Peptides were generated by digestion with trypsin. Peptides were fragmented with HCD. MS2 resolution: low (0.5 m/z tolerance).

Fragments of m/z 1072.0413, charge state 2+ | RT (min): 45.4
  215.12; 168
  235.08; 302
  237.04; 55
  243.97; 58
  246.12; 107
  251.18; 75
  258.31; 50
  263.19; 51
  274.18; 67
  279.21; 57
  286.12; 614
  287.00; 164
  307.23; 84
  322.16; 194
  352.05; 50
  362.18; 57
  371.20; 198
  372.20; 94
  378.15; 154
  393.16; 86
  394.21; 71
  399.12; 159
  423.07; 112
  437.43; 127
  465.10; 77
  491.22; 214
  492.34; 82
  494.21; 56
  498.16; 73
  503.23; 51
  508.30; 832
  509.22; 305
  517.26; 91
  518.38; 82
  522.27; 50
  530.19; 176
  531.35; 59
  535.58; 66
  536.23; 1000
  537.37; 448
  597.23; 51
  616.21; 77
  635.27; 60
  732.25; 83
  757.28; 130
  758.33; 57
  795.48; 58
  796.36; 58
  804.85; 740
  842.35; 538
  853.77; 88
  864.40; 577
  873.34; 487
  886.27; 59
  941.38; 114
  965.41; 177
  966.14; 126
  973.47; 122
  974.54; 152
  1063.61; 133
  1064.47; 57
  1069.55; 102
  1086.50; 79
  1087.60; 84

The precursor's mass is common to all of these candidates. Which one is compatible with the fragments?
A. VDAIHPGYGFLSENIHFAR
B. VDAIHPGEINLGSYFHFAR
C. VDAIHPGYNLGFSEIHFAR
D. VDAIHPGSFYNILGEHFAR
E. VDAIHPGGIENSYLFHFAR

VDAIHPGYGFLSENIHFAR (A).

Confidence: 99%
Identified fragments:
215.12	b2
246.12	y2
286.12	b3
371.20	a4
393.16	y3
399.12	b4
508.30	a5
530.19	y4
531.35	y4 iso1
536.23	b5
537.37	b5 iso1
757.28	y6
758.33	y6 iso1
804.85	y14++
873.34	y15++
886.27	y7
973.47	y8
1069.55	y9-NH3
1086.50	y9